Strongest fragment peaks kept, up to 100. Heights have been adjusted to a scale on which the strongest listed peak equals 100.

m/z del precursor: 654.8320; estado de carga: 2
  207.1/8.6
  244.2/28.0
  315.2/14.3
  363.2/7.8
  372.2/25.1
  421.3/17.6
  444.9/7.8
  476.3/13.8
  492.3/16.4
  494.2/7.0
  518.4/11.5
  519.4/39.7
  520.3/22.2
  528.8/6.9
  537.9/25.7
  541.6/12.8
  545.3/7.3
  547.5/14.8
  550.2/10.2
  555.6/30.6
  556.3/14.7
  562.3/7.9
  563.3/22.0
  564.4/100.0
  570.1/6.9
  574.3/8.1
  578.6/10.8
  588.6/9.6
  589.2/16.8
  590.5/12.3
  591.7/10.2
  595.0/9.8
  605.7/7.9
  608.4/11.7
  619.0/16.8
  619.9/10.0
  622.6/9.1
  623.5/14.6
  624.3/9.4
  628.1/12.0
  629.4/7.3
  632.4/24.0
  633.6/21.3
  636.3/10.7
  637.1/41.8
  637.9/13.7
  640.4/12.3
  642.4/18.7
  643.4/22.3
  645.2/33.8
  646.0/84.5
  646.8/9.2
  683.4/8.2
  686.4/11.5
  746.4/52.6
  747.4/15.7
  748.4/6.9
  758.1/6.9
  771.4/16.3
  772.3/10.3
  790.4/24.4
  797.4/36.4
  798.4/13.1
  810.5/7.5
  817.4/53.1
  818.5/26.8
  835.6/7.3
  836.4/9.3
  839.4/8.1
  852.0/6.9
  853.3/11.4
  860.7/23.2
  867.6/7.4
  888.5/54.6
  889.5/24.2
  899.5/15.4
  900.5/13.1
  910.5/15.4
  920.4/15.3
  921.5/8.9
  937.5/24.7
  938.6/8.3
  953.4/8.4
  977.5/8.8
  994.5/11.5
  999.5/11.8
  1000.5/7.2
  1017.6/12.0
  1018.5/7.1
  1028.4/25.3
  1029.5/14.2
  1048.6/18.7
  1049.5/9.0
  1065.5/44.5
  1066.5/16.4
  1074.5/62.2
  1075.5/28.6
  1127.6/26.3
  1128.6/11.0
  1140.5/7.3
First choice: AYGEAANIFGAPK
Probability: 0.99
Other candidates: none
Modifications: none
Cleavages seen: 10 of 12
Neutral mass: 1307.649 Da
Peptide ends: one end was not made by the enzyme
Order taken from the database: A1-Y2, P12-K13
Peak labels: 207.1 = a2; 244.2 = y2; 315.2 = y3; 372.2 = y4; 421.3 = b4; 444.9 = y9^2; 492.3 = b5; 519.4 = y5; 528.8 = y11-18^2; 537.9 = y11^2; 545.3 = b6-18; 563.3 = b6; 632.4 = y6; 646.0 = precursor-18^2; 746.4 = y7; 747.4 = y7 13C; 790.4 = b8; 817.4 = y8; 818.5 = y8 13C; 888.5 = y9; 889.5 = y9 13C; 920.4 = b9-17; 921.5 = b9-17 13C; 937.5 = b9; 938.6 = b9 13C; 994.5 = b10; 1017.6 = y10; 1018.5 = y10 13C; 1065.5 = b11; 1066.5 = b11 13C; 1074.5 = y11; 1075.5 = y11 13C

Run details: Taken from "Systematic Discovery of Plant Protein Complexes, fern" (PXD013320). Species of origin: Ceratopteris richardii. Recorded for this sample: run type: fraction series; material: frond extract; extract: native extract, size exclusion chromatography. Digestion of the proteins employed trypsin. Instrument used: Orbitrap Fusion. Fragment m/z values are accurate only to about 0.5.